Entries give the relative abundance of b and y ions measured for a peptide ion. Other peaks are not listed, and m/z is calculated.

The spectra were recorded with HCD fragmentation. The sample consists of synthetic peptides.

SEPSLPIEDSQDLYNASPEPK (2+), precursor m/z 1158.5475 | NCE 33
147.113 90 y1
217.082 79 b2
244.166 999 y2
314.135 164 b3
470.261 882 y4
557.293 517 y5
628.330 195 y6
742.373 309 y7
901.926 426 y16 2+
905.436 380 y8
1018.520 304 y9
1133.547 315 y10
1261.606 83 y11
1348.638 342 y12
1463.665 417 y13
1592.708 395 y14
1802.844 243 y16

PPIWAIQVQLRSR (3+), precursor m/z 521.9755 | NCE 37
175.119 392 y1
195.113 115 b2
262.151 34 y2
308.197 46 b3
418.252 20 y3
443.764 63 y7 2+
535.825 339 y9 2+
565.313 39 b5
628.865 999 y10 2+
659.395 31 y5
678.397 21 b6
685.407 358 y11 2+
733.933 545 y12 2+
758.463 47 y6
999.606 18 y8
1070.643 28 y9

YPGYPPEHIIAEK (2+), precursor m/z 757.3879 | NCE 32
147.113 57 y1
261.123 126 b2
276.155 35 y2
318.145 617 b3
347.193 85 y3
355.713 3 y6 2+
460.277 70 y4
468.761 45 y8 2+
471.211 51 b8 2+
481.208 165 b4
517.287 420 y9 2+
527.753 27 b9 2+
573.361 30 y5
578.261 13 b5
584.295 11 b10 2+
598.819 27 y10 2+
619.814 10 b11 2+
627.330 14 y11 2+
675.314 3 b6
675.856 185 y12 2+
684.335 6 b12 2+
710.420 49 y6
804.356 10 b7
839.462 26 y7
936.515 162 y8
941.415 26 b8
1033.568 999 y9
1054.499 22 b9
1167.583 19 b10
1196.631 33 y10
1238.620 11 b11
1253.652 106 y11
1350.705 16 y12
1367.663 10 b12

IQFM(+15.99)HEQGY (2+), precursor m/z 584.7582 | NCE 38
182.081 999 y1
239.103 427 y2
242.150 793 b2
367.161 114 y3
389.218 85 b3
633.263 759 y5
780.298 96 y6
802.355 102 b6
927.367 217 y7
1055.425 45 y8

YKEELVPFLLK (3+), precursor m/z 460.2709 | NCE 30
147.113 148 y1
260.197 228 y2
292.166 92 b2
309.205 669 y5 2+
332.171 31 b5 2+
373.281 250 y3
421.208 57 b3
520.349 209 y4
550.251 127 b4
608.371 35 y10 2+
617.402 999 y5
663.335 552 b5
716.471 35 y6
762.403 72 b6

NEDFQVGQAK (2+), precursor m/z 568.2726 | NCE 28
147.113 316 y1
218.150 134 y2
244.093 601 b2
359.120 303 b3
403.230 626 y4
502.298 390 y5
506.188 104 b4
630.357 268 y6
733.315 91 b6
777.425 382 y7
892.452 999 y8
1021.495 75 y9

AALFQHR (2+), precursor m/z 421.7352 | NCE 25
143.081 218 b2
175.119 149 y1
256.166 207 b3
294.156 183 y4 2+
312.178 163 y2
350.698 792 y5 2+
386.217 378 y6 2+
403.234 13 b4
440.236 442 y3
587.305 999 y4
668.352 11 b6
700.389 539 y5
771.426 52 y6

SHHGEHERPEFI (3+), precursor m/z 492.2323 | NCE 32
132.102 448 y1
225.098 999 b2
279.170 149 y2
343.144 74 b6 2+
362.157 127 b3
395.708 63 y6 2+
419.179 31 b4
464.238 123 y7 2+
485.716 101 b8 2+
505.266 35 y4
534.242 38 b9 2+
548.221 81 b5
557.270 148 y9 2+
598.763 684 b10 2+
625.799 768 y10 2+
661.367 133 y5
672.297 214 b11 2+
790.409 300 y6
927.468 127 y7
1056.511 62 y8
1113.532 177 y9